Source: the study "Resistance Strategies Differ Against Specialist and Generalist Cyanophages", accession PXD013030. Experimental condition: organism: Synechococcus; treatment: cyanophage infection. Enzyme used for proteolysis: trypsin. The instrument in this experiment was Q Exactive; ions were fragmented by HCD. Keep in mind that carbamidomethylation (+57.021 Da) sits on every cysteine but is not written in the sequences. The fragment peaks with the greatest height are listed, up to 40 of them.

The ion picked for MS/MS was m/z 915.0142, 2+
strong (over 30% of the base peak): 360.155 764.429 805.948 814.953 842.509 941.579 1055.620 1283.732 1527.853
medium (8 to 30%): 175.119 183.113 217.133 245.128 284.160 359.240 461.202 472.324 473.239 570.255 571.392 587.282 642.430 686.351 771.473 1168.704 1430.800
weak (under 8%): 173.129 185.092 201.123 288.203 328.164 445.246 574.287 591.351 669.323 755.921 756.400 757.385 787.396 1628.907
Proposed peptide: VTTPFDLNVAEAVLALR
Match probability: 99%
Mass error: +2.4 ppm | Intensity explained: 93% | Bonds covered: 15 of 16 | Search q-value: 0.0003 | Precursor neutral mass: 1828.014 Da
What each peak is: 173.129 is a2+, 175.119 is y1+, 183.113 is b2-H2O+, 201.123 is b2+, 217.133 is int(PF-CO), 245.128 is int(PF), 284.160 is b3-H2O+, 288.203 is y2+, 359.240 is y3+, 360.155 is int(PFD), 461.202 is int(TPFD), 472.324 is y4+, 473.239 is int(PFDL), 571.392 is y5+, 587.282 is int(PFDLN), 642.430 is y6+, 686.351 is int(PFDLNV), 755.921 is y14-NH3++, 764.429 is y14++, 771.473 is y7+, 805.948 is y15-H2O++, 814.953 is y15++, 842.509 is y8+, 941.579 is y9+, 1055.620 is y10+, 1168.704 is y11+, 1283.732 is y12+, 1430.800 is y13+, 1527.853 is y14+, 1628.907 is y15+